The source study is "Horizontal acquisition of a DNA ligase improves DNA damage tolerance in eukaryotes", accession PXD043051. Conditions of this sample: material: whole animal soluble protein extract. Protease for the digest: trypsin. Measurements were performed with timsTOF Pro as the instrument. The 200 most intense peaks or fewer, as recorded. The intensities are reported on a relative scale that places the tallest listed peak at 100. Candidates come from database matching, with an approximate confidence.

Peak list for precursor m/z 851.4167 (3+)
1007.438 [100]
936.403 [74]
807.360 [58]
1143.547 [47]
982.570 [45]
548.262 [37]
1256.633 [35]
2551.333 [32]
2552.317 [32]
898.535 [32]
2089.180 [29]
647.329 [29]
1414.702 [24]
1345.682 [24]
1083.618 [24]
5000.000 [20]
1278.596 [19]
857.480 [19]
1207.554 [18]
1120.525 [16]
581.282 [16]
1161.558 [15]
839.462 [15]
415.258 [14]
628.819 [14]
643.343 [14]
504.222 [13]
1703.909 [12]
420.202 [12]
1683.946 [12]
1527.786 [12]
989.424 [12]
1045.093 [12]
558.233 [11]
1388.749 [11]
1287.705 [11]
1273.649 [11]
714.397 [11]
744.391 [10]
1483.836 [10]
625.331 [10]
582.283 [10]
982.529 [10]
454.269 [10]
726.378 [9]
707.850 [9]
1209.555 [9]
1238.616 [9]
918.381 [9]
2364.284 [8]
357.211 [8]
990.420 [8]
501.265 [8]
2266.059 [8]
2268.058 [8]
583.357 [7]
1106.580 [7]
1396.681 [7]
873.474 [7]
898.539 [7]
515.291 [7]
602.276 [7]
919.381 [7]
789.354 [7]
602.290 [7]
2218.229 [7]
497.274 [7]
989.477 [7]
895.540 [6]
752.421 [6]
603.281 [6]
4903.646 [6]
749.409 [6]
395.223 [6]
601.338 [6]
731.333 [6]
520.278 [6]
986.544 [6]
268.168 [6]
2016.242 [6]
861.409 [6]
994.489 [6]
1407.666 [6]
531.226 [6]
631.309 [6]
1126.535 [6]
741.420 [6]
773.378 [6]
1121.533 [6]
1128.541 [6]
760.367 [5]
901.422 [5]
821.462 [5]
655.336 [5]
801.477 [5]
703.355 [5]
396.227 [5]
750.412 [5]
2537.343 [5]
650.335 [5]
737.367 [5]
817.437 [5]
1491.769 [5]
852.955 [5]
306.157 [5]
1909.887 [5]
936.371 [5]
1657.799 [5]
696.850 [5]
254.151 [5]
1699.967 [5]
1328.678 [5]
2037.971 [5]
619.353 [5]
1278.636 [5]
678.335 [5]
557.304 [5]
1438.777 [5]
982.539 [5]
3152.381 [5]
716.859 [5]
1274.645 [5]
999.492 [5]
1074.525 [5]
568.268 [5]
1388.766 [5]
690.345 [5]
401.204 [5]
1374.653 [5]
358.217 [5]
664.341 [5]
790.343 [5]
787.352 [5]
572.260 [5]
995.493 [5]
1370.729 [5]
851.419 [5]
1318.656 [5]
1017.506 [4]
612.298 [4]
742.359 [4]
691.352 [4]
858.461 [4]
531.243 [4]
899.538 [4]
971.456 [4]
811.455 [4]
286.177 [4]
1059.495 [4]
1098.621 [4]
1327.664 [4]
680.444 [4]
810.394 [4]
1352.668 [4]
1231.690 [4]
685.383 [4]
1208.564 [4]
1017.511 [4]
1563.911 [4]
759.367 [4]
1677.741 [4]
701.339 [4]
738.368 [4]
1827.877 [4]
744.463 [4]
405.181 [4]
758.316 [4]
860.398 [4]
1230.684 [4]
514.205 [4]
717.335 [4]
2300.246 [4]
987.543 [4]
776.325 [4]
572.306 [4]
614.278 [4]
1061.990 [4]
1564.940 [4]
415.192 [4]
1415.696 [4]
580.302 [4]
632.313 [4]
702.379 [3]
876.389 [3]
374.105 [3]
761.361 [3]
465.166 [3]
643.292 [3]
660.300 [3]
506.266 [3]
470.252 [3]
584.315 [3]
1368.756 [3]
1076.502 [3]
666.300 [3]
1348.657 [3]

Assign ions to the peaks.
268.168 b(3)-H2O
286.177 b(3)
306.157 y(2)
357.211 b(4)
401.204 SLAE internal
420.202 y(3)
497.274 b(6)-H2O
504.222 y(8)^2
515.291 b(6)
531.226 y(4)-NH3
548.262 y(4)
625.331 b(7)-H2O
643.343 b(7)
647.329 y(5)
726.378 b(8)-H2O
731.333 y(13)-NH3^2
744.391 b(8)
759.367 y(14)-H2O^2
790.343 y(6)-NH3
807.360 y(6)
839.462 b(9)-H2O
851.419 precursor^3
857.480 b(9)
918.381 y(7)-H2O
919.381 y(7)-H2O isotope
936.403 y(7)
989.424 y(8)-H2O
990.420 y(8)-H2O isotope
999.492 b(10)-H2O
1007.438 y(8)
1017.506 b(10)
1074.525 b(11)
1120.525 y(9)
1121.533 y(9) isotope
1143.547 b(12)-H2O
1161.558 b(12)
1207.554 y(10)
1208.564 y(10) isotope
1256.633 b(13)-H2O
1278.596 y(11)
1327.664 b(14)-H2O
1328.678 b(14)-H2O isotope
1345.682 b(14)
1374.653 y(12)-NH3
1414.702 b(15)-H2O
1415.696 b(15)-H2O isotope
1527.786 b(16)-H2O
1677.741 y(15)-H2O
1909.887 y(17)
2037.971 y(18)

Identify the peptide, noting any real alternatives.
- ATIAGTQTLC(cam)GSIASLAEC(cam)VQNMR [99%]

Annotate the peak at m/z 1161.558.
At m/z 1161.558: b(12), corresponding to the first 12 residues (ATIAGTQTLCGS), charge 1+.

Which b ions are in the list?
b3, b4, b6, b7, b8, b9, b10, b11, b12 and b14.

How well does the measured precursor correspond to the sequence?
The theoretical value, m/z 851.4137, yields a relative error of +3.5 ppm.